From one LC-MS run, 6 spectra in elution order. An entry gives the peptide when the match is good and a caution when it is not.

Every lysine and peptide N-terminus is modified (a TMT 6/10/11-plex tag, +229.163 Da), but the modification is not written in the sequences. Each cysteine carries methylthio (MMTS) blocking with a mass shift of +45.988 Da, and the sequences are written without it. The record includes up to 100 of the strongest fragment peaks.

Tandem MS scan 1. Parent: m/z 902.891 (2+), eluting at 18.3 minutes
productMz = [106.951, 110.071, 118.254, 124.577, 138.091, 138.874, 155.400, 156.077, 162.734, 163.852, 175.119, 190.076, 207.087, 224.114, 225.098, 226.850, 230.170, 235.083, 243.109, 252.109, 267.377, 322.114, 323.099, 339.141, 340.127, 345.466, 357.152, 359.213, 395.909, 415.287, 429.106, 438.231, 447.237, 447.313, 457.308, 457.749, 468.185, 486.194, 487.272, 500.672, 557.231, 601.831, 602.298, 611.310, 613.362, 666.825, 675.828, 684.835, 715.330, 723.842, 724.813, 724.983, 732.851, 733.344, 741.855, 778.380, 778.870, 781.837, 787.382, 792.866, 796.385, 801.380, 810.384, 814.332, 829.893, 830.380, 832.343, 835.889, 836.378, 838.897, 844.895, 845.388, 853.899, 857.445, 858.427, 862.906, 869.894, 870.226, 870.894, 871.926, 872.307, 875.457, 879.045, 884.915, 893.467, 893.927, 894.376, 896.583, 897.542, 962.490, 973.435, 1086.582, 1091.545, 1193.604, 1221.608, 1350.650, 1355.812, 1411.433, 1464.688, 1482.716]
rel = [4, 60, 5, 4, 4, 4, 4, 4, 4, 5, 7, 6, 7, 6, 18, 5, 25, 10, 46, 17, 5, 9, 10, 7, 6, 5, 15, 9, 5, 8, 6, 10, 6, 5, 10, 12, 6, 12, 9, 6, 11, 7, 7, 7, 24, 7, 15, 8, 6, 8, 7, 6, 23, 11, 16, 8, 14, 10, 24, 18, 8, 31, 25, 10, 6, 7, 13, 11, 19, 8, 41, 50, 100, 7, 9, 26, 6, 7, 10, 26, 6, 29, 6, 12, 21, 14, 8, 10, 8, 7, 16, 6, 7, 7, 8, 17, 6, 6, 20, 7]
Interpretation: ARSS(+79.97)FDSSTAENHS - 60%; ARS(+79.97)SFDSSTAENHS - 40%
The peaks do not settle the modification site.
Protein's organism: Mus musculus | Neutral mass: 1803.767 Da
Assignments, taking the likeliest candidate: precursor-98^2 = 853.899, H immonium = 110.071, y(2) = 243.109, b(13)-98^2 = 801.380, b(6)-98 = 875.457, tag ion = 230.170, b(4)-98 = 613.362, b(12)-98^2 = 732.851, b(12)-98 = 1464.688, y(2)-18 = 225.098, b(11)-98 = 1350.650, NH internal = 252.109, b(6) = 973.435, b(11)-98^2 = 675.828, y(3) = 357.152, y(8) = 832.343, y(4) = 486.194, y(5) = 557.231, b(2) = 457.308, b(12)^2 = 781.837, y(8)-18 = 814.332, b(10)-98 = 1221.608, precursor-17^2 = 894.376, b(10)-98^2 = 611.310, y(3)-18 = 339.141, b(11)^2 = 724.813, b(7)-98 = 962.490, y(4)-18 = 468.185, NH-28 internal = 224.114, y(3)-17 = 340.127

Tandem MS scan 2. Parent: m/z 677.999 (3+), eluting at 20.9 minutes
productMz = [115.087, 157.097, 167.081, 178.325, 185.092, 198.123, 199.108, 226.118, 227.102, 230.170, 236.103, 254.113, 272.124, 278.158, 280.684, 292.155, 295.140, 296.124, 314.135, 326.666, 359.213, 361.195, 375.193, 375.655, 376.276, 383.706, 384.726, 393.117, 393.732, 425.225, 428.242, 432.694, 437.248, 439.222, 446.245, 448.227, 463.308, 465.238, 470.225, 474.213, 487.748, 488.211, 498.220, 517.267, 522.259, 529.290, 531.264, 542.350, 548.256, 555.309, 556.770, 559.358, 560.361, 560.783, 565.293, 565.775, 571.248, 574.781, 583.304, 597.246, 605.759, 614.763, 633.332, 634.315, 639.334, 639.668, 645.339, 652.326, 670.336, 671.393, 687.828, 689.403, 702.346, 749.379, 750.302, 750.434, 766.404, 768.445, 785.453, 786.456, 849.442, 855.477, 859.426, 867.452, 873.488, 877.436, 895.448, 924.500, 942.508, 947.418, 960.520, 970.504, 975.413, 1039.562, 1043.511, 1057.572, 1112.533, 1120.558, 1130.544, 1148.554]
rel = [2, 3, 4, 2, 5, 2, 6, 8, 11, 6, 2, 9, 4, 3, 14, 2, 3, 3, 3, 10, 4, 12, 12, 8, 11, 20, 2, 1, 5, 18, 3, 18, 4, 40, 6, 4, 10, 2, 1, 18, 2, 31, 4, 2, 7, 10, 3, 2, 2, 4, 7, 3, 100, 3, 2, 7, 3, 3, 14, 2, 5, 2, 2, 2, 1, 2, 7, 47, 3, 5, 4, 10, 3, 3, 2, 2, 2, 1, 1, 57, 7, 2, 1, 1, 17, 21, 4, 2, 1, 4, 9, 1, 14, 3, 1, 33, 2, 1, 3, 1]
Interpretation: Q(+0.98)S(+79.97)HSPQPSSPEPSK - 90%
Protein's organism: Mus musculus | Neutral mass: 2030.975 Da
Assignments: y(3) = 560.361, y(5) = 786.456, b(4)-98 = 652.326, b(6)-98^2 = 439.222, y(8) = 1057.572, b(6)^2 = 488.211, b(6)-98 = 877.436, y(6) = 873.488, y(3)^2 = 280.684, b(6) = 975.413, b(5)-98^2 = 375.193, y(1) = 376.276, PE internal = 227.102, b(4)-98^2 = 326.666, y(8)^2 = 529.290, y(4) = 689.403, y(2) = 463.308, PSS-18 internal = 254.113, y(7) = 960.520, PQ internal = 226.118, b(4)^2 = 375.655, precursor-98^3 = 645.339, tag ion = 230.170, PE-28 internal = 199.108, y(5)^2 = 393.732, y(4)-18 = 671.393, SP internal = 185.092, b(1) = 359.213, SP-18 internal = 167.081, a(2) = 498.220, PSS internal = 272.124, y(6)^2 = 437.248, a(6) = 947.418, b(11)-98^2 = 687.828, b(5)-98 = 749.379, SPE internal = 314.135, b(8)-98^2 = 531.264, SP-28 internal = 157.097, b(8)-18^2 = 571.248, b(9)-98^2 = 574.781, SPE-18 internal = 296.124, y(8)-18 = 1039.562, b(9)-18^2 = 614.763, y(5)-18^2 = 384.726, y(10)-17^2 = 633.332, PQ-28 internal = 198.123, y(3)-18 = 542.350, b(3)-98 = 565.293, y(6)-18 = 855.477, b(4) = 750.302, b(7)-98^2 = 487.748, b(9)-98 = 1148.554, y(5)-18 = 768.445, y(7)-18 = 942.508

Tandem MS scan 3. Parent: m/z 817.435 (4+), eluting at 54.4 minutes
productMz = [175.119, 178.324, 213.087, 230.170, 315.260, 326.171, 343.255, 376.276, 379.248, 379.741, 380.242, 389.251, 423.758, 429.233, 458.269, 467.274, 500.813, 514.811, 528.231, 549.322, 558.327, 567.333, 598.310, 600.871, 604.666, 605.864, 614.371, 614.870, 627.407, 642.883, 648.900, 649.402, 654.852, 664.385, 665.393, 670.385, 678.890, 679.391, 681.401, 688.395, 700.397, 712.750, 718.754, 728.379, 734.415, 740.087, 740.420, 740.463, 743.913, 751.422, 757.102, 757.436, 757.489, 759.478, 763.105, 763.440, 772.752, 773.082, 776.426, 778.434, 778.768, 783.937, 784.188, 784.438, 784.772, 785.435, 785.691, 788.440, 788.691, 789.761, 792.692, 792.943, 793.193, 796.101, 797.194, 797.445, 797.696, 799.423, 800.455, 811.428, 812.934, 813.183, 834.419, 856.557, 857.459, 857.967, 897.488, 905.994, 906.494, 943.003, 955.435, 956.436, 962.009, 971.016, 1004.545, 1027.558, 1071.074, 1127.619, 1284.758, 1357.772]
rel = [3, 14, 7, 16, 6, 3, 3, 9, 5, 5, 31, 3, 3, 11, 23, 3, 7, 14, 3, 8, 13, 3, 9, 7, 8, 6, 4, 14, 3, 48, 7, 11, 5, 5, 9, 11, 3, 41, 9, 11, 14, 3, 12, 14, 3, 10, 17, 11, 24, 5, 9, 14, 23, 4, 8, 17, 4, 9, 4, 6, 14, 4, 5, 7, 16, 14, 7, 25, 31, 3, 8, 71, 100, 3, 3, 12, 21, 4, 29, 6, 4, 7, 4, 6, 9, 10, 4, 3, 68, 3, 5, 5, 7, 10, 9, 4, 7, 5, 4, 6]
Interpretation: GKDSSIS(+79.97)LEPDLSN(+0.98)GGSNIVPQRK - 90%
Protein's organism: Mus musculus | Neutral mass: 3265.711 Da
Assignments: precursor-98^4 M+1 = 793.193, precursor-98^4 = 792.943, y(15)^2 = 906.494, y(10)^2 = 642.883, b(9)-98^2 = 679.391, b(3)^2 = 380.242, y(13)^2 = 800.455, y(12)^2 = 743.913, y(4) = 757.489, b(5)-18^2 = 458.269, tag ion = 230.170, b(11)-98^2 = 785.435, b(9)^2 = 728.379, b(8)-98^2 = 614.870, y(11)^2 = 700.397, b(6)-18^2 = 514.811, b(7)-98^2 = 558.327, y(4)-17 = 740.463, y(14)^2 = 857.967, y(16)^2 = 971.016, b(7)-18^2 = 598.310, y(1) = 376.276, y(15)^3 = 604.666, PD internal = 213.087, precursor-17^4 = 813.183, y(16)-18^2 = 962.009, y(5) = 856.557, b(9)-98 = 1357.772, y(9)-17^2 = 605.864, y(4)^2 = 379.248, b(8)-18^2 = 654.852, y(17)^2 = 1027.558, y(9)^2 = 614.371, precursor-18^4 = 812.934, y(15)-18^2 = 897.488, b(3) = 759.478, b(11)^2 = 834.419, y(10) = 1284.758, b(14)-98^2 = 943.003, b(4)^2 = 423.758, b(5)^2 = 467.274, PDLSN(+0.98) internal = 528.231, PDL internal = 326.171

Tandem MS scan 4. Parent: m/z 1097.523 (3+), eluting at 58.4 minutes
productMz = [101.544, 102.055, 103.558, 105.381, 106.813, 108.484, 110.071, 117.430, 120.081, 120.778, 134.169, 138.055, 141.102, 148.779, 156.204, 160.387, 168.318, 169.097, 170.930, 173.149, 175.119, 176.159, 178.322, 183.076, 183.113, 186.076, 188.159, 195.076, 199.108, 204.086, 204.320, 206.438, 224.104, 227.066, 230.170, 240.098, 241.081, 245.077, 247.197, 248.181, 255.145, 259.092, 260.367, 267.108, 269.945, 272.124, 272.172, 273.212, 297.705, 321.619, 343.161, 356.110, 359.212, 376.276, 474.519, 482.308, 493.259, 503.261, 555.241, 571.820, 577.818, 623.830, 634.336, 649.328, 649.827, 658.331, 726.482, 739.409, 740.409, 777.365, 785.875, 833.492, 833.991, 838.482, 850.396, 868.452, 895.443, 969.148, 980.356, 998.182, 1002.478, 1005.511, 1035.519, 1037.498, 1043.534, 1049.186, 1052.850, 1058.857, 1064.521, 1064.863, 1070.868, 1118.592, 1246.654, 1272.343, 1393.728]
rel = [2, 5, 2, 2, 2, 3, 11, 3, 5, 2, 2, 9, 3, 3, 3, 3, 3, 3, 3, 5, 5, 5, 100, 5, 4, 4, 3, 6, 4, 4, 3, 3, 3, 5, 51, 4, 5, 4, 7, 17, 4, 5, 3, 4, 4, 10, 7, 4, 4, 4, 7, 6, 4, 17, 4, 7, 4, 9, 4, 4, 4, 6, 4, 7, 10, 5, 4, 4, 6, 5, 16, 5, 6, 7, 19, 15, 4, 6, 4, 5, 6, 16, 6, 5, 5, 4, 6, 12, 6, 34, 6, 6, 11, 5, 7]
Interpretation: VRHFS(+79.97)QSEDTGN(+0.98)EVFGALHEEQPLPR as its M+1 isotope - 85%
Protein's organism: Mus musculus | Neutral mass: 3289.547 Da (M+1 peak)
Assignments: tag ion = 230.170, b(13)-98^2 = 850.396, y(8) = 1005.511, b(12)-98^2 = 785.875, y(7) = 868.452, H immonium = 110.071, y(11) = 1246.654, b(9)-98^2 M+1 = 649.827, y(8)^2 = 503.261, y(2) = 272.172, b(9)-98^2 = 649.328, y(12) = 1393.728, b(5)-98 = 838.482, y(4) = 482.308, y(9) = 1118.592, y(6) M+1 = 740.409, b(6) = 1064.521, y(11)^2 = 623.830, b(17)-98^2 = 1037.498, E immonium = 102.055, F immonium = 120.081, y(1) = 175.119, y(2)-17 = 255.145, y(6) = 739.409

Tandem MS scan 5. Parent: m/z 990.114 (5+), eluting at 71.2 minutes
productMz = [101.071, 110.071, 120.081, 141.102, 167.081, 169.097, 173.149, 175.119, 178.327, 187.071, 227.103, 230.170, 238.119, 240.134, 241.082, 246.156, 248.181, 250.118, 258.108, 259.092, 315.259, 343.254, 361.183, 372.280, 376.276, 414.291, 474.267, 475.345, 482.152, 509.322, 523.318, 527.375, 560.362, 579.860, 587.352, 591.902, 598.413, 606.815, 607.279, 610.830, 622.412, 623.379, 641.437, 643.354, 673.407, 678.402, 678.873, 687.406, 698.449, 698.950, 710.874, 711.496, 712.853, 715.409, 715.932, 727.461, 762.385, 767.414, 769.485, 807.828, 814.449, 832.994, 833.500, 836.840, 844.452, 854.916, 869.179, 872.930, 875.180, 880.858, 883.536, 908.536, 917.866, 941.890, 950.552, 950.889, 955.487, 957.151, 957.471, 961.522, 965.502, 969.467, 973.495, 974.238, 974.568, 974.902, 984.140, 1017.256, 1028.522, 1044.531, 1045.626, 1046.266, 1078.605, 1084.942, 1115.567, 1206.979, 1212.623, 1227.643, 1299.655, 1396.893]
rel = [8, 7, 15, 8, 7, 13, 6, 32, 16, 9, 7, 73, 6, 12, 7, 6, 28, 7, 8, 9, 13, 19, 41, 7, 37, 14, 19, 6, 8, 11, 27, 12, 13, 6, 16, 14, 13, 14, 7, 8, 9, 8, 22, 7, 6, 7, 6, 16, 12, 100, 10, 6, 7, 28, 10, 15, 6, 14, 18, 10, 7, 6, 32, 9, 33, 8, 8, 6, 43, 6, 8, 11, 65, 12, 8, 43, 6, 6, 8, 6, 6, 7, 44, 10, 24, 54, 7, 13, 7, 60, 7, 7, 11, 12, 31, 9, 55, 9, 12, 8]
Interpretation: IALALNKVDGPDVALKDS(+79.97)DQVAQSDGEESPAAEEQLLGER as its M+1 isotope - 40%; IALALNKVDGPDVALKDSDQVAQS(+79.97)DGEESPAAEEQLLGER as its M+1 isotope - 40%; IALALNKVDGPDVALKDSDQVAQSDGEES(+79.97)PAAEEQLLGER as its M+1 isotope - 10%
The peaks do not settle the modification site.
Protein's organism: Mus musculus | Neutral mass: 4945.534 Da (M+1 peak)
Assignments, taking the likeliest candidate: b(9)^2 = 698.950, tag ion = 230.170, y(9) = 1044.531, y(11) = 1212.623, y(8) = 973.495, y(3) = 361.183, y(7) = 844.452, b(12)^2 = 833.500, y(1) = 175.119, y(10) = 1115.567, y(6) = 715.409, b(8)^2 = 641.437, y(4) = 474.267, b(1) = 343.254, b(16)^3 = 769.485, y(5) = 587.352, b(10)^2 = 727.461, b(7)^2 = 591.902, y(11)^2 = 606.815, b(2) = 414.291, a(1) = 315.259, b(4) = 598.413, PA internal = 169.097, y(12) = 1299.655, b(3) = 527.375, PAA internal = 240.134, b(17)^3 = 807.828, EE internal = 259.092, GE internal = 187.071, EQ internal = 258.108, b(9) = 1396.893, Q immonium = 101.071, PA-28 internal = 141.102, EE-18 internal = 241.082, y(8)-18 = 955.487, b(5) = 711.496

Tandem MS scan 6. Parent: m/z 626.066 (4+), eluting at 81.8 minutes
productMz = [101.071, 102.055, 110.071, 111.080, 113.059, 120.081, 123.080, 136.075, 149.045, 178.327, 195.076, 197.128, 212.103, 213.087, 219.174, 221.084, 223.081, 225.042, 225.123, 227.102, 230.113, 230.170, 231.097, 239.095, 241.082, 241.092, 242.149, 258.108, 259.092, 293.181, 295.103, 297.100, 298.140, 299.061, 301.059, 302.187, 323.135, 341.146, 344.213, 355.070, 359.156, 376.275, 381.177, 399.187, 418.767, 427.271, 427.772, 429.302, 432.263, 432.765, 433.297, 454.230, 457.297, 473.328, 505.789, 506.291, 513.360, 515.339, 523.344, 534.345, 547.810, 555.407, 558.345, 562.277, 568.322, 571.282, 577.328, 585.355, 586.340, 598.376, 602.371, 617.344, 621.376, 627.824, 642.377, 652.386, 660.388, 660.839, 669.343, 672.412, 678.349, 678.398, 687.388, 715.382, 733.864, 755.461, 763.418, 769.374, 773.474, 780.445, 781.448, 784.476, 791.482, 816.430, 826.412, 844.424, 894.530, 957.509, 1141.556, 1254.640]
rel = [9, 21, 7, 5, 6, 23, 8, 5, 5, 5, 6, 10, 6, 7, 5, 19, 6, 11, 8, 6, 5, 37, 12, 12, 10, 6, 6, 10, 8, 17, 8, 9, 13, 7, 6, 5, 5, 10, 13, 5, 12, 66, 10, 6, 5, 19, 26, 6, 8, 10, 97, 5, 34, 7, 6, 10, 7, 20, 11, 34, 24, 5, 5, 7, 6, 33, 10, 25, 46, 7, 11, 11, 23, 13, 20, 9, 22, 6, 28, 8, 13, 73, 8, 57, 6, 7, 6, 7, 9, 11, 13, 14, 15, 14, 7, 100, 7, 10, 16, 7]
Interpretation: NLQ(+0.98)EEIS(+79.97)DLTEQLGSTGK - 90%
Protein's organism: Mus musculus | Neutral mass: 2500.235 Da
Assignments: b(5) = 844.424, y(2) = 433.297, y(5) = 678.398, y(1) = 376.275, b(4) = 715.382, b(3) = 586.340, tag ion = 230.170, y(3) = 534.345, b(2) = 457.297, y(4) = 621.376, y(5)-18 = 660.388, E immonium = 102.055, b(8)-98 = 1141.556, y(6) = 791.482, a(5) = 816.430, b(1) = 344.213, TE internal = 231.097, TEQ internal = 359.156, Q(+0.98)E-18 internal = 241.082, b(6) = 957.509, EQ internal = 258.108, TEQ-18 internal = 341.146, y(6)-18 = 773.474, Q immonium = 101.071, Q(+0.98)E internal = 259.092, a(4) = 687.388, TE-18 internal = 213.087, b(9)-98 = 1254.640, b(5)-18 = 826.412, QL internal = 242.149, a(2) = 429.302, y(4)-18^2 = 302.187, EQ-28 internal = 230.113, a(3) = 558.345

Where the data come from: The sample was sourced from Mus musculus. Sample details: strain: C57BL/6J; material: quadriceps muscle; extract: TiO2 phosphopeptide enrichment (acetyl-lysine flow-through); sex: male; mixed groups: young, aged, aged + Corylin, pooled reference. Digestion was done with trypsin. Run on Orbitrap Fusion Lumos.